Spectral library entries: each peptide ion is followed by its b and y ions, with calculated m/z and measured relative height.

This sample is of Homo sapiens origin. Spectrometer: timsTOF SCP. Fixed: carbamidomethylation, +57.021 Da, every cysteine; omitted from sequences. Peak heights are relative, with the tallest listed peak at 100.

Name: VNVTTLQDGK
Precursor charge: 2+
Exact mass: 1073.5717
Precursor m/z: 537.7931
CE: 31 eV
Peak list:
319.16;66% [y3]
447.22;92% [y4]
560.30;97% [y5]
661.35;100% [y6]
762.40;56% [y7]
861.47;95% [y8]
975.51;42% [y9]
//

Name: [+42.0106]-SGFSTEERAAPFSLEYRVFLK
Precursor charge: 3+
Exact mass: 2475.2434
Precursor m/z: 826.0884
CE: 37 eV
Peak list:
260.20;43% [y2]
334.14;37% [b3]
407.27;35% [y3]
421.17;73% [b4]
504.23;56% [b9²⁺]
522.22;36% [b5]
577.83;100% [y9²⁺]
661.80;73% [b12²⁺]
662.43;44% [y5]
699.89;50% [y11²⁺]
825.50;77% [y6]
826.38;54% [b15²⁺]
954.54;29% [y7]
1007.44;30% [b9]
1028.55;52% [y17²⁺]
1072.06;30% [y18²⁺]
1078.48;55% [b10]
1145.60;78% [y19²⁺]
//

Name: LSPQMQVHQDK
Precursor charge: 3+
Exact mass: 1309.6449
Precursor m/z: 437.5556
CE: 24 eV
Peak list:
390.20;51% [y3]
507.25;15% [y8²⁺]
527.26;63% [y4]
555.77;96% [y9²⁺]
599.29;100% [y10²⁺]
626.33;47% [y5]
754.38;69% [y6]
885.42;61% [y7]
1013.48;44% [y8]
//

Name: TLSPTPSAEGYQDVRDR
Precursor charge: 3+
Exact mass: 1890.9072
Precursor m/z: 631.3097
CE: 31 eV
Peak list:
302.17;39% [b3]
648.30;100% [y11²⁺]
660.34;46% [y5]
696.83;84% [y12²⁺]
795.88;95% [y14²⁺]
839.40;90% [y15²⁺]
//

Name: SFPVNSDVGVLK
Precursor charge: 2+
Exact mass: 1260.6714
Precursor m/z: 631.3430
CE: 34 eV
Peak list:
260.20;68% [y2]
332.16;57% [b3]
416.29;40% [y4]
515.36;86% [y5]
630.38;54% [y6]
632.30;100% [b6]
717.41;44% [y7]
831.46;62% [y8]
930.53;83% [y9]
1027.58;32% [y10]
//

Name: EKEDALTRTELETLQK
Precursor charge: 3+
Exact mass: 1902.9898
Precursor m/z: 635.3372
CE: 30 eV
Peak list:
258.14;47% [b2]
387.19;95% [b3]
489.30;56% [y4]
502.21;46% [b4]
573.25;34% [b5]
609.84;58% [y10²⁺]
618.35;68% [y5]
643.83;52% [b11²⁺]
666.38;87% [y11²⁺]
686.34;100% [b6]
701.90;47% [y12²⁺]
708.35;66% [b12²⁺]
731.43;63% [y6]
758.88;48% [b13²⁺]
759.41;89% [y13²⁺]
823.93;85% [y14²⁺]
//

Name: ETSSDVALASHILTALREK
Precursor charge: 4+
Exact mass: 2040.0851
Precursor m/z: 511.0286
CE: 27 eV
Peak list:
432.26;60% [y3]
520.19;100% [b5]
619.86;76% [y11²⁺]
676.41;87% [y12²⁺]
711.92;70% [y13²⁺]
717.43;48% [y6]
761.46;57% [y14²⁺]
830.51;9% [y7]
883.48;63% [b17²⁺]
943.59;62% [y8]
//

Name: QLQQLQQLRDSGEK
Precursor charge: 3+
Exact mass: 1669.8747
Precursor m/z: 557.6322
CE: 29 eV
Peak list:
242.15;26% [b2]
333.18;11% [y3]
346.17;37% [y6²⁺]
370.21;35% [b3]
420.21;4% [y4]
466.74;55% [y8²⁺]
530.77;57% [y9²⁺]
535.24;48% [y5]
587.31;100% [y10²⁺]
651.34;71% [y11²⁺]
691.34;22% [y6]
715.37;43% [y12²⁺]
762.89;70% [b13²⁺]
771.92;56% [y13²⁺]
804.42;32% [y7]
932.48;31% [y8]
1060.54;16% [y9]
1173.62;36% [y10]
//

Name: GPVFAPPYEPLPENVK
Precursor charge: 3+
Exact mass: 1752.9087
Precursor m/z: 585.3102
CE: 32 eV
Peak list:
254.15;100% [b3]
360.22;60% [y3]
472.26;73% [b5]
569.31;78% [b6]
586.32;96% [y5]
641.84;77% [y11²⁺]
796.46;56% [y7]
829.42;87% [b8]
925.50;59% [y8]
1185.61;67% [y10]
//